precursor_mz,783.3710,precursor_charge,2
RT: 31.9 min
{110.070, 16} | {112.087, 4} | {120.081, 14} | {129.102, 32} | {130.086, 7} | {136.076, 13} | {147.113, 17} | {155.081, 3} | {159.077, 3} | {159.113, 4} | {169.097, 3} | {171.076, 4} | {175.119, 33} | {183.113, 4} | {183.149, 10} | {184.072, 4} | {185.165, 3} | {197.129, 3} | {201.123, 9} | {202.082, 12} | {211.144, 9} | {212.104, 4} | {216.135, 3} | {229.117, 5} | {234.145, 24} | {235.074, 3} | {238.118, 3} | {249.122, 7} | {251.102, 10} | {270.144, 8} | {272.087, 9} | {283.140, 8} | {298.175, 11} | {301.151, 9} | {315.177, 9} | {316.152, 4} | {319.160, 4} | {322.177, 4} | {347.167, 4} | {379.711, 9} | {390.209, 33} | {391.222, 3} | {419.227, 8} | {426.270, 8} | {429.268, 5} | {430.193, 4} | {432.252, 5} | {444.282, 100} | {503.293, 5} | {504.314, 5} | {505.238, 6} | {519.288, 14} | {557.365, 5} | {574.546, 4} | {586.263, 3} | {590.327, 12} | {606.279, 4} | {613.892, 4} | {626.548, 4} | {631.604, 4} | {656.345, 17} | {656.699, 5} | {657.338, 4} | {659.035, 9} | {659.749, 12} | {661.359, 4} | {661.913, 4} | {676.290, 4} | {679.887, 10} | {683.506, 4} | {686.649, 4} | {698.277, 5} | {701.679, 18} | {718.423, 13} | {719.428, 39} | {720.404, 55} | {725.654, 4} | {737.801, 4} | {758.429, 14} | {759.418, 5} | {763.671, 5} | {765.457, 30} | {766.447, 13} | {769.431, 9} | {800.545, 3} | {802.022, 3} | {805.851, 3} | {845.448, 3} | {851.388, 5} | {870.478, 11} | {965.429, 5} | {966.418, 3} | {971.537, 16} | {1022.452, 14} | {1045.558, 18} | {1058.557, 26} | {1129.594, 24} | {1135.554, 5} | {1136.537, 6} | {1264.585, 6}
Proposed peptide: SDSM[+15.9949]ASTTLHSSLGR - 0.90
Monoisotopic mass: 1564.7151 Da
Precursor mass error: +7.9 ppm
Explained intensity: 16%
Backbone bonds with an ion: 8 of 14
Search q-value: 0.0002
Labelled peaks:
175.119,y1
1058.557,y10
1129.594,y11
656.345,y6
110.070,imm H
519.288,y5
870.478,y8
769.431,y7
272.087,b3-H2O
432.252,y4
112.087,imm R-NH3

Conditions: The sample was prepared from Schistosoma mansoni. The sample: material: male posterior third (back end); time: adult, 45 days after mouse infection; sex: male. Digestion enzyme: trypsin.